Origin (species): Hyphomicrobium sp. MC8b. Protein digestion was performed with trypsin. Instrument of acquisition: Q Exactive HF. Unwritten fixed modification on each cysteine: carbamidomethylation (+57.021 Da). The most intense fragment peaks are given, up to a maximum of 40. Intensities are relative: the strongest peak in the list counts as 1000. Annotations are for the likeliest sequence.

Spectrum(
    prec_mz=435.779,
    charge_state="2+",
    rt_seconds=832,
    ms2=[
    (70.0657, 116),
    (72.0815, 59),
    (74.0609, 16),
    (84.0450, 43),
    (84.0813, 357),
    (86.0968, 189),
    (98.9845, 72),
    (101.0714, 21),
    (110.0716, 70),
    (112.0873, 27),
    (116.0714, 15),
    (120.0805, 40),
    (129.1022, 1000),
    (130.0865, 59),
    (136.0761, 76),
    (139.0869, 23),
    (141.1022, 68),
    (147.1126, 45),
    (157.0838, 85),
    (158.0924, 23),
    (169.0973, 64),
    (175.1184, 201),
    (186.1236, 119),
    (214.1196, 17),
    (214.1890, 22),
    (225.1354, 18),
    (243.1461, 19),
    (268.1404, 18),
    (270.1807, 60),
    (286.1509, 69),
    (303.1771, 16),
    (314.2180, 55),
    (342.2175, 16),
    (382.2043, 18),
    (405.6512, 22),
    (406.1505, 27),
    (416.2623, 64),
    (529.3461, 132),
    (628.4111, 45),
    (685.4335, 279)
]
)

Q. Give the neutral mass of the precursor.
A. Take the m/z, subtract 1.00728, multiply what remains by 2, and you get 869.543 Da.

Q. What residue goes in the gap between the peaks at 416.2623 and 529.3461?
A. Here the gap is 113.0838, a match for leucine or isoleucine (L/I) with its residue mass of 113.0841.

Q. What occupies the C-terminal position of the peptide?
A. That is arginine (R).

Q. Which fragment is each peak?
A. 175.1184 y1+, 303.1771 y2+, 416.2623 y3+, 529.3461 y4+, 628.4111 y5+, 685.4335 y6+, 186.1236 b2+, 243.1461 b3+, 342.2175 b4+, 158.0924 y1-NH3+, 286.1509 y2-NH3+, 169.0973 b2-NH3+, 225.1354 b3-H2O+, 314.2180 a4+, 270.1807 internal GVI, 72.0815 immonium V, 84.0450 immonium Q-NH3, 84.0813 immonium K-NH3, 86.0968 immonium L/I, 101.0714 immonium Q, 112.0873 immonium R-NH3

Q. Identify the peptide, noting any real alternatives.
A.
1. GKGVILQR [99%]

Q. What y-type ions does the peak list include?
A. y1, y2, y3, y4, y5 and y6.